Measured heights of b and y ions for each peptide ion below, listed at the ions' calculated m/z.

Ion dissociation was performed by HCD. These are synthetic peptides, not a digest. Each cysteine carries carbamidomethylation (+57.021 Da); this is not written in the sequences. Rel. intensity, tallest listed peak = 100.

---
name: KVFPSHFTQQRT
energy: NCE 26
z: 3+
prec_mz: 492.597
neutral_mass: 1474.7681
masses: [120.066,228.171,276.167,348.695,375.239,390.704,404.225,422.229,459.233,472.753,502.749,532.284,551.275,559.324,624.810,633.331,674.344,696.383,780.400,917.459,1004.491,1101.544]
heights: [2,6,1,16,3,5,3,6,13,3,7,11,64,4,100,30,39,8,21,2,2,4]
ion: ["y1","b2","y2","b6 2+","b3","y6 2+","y3","b7 2+","y7 2+","b8 2+","y8 2+","y4","y9 2+","b5","y10 2+","y5","y11 2+","b6","y6","y7","y8","y9"]

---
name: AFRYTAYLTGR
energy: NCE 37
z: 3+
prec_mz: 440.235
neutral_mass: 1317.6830
masses: [175.119,219.113,232.140,320.166,333.188,375.214,446.272,538.277,550.796,609.336,624.330,639.325,680.373,710.362,781.420,873.425,944.484]
heights: [31,5,21,2,100,19,80,5,3,36,3,24,7,40,1,13,1]
ion: ["y1","b2","y2","b5 2+","y3","b3","y4","b4","y9 2+","y5","y10 2+","b5","y6","b6","y7","b7","y8"]

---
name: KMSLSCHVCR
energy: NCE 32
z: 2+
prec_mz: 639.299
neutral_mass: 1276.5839
masses: [175.119,260.143,335.150,347.175,366.157,409.673,434.218,460.259,466.215,509.731,547.291,552.243,571.277,575.252,707.321,731.308,818.340,844.380,931.424,943.449,1018.456,1103.479,1149.496]
heights: [14,11,15,5,2,6,12,4,5,31,2,1,17,22,2,19,54,5,22,4,100,4,54]
ion: ["y1","b2","y2","b3","y5 2+","y6 2+","y3","b4","y7 2+","y8 2+","b5","b9 2+","y4","y9 2+","b6","y5","y6","b7","y7","b8","y8","b9","y9"]

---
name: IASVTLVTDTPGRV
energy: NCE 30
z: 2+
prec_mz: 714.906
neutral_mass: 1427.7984
masses: [185.128,272.160,331.209,371.229,428.262,472.277,529.309,585.361,644.336,684.429,745.384,844.452,957.536,1058.584,1157.652,1244.684,1315.722]
heights: [24,23,2,4,26,14,42,8,22,4,100,97,41,76,8,18,5]
ion: ["b2","b3","y3","b4","y4","b5","y5","b6","y6","b7","y7","y8","y9","y10","y11","y12","y13"]

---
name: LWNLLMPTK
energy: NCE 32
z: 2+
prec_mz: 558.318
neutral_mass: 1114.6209
masses: [147.113,248.160,300.171,345.213,414.214,476.254,501.776,527.298,589.338,640.382,702.422,816.465,1002.544]
heights: [7,7,43,100,24,35,2,6,24,2,20,80,14]
ion: ["y1","y2","b2","y3","b3","y4","y8 2+","b4","y5","b5","y6","y7","y8"]

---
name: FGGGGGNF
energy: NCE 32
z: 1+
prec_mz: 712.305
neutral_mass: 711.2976
masses: [166.086,205.097,262.119,280.129,319.140,376.162,433.183,508.215,547.226,565.237]
heights: [34,36,71,64,70,46,100,41,84,45]
ion: ["y1","b2","b3","y2","b4","b5","b6","y6","b7","y7"]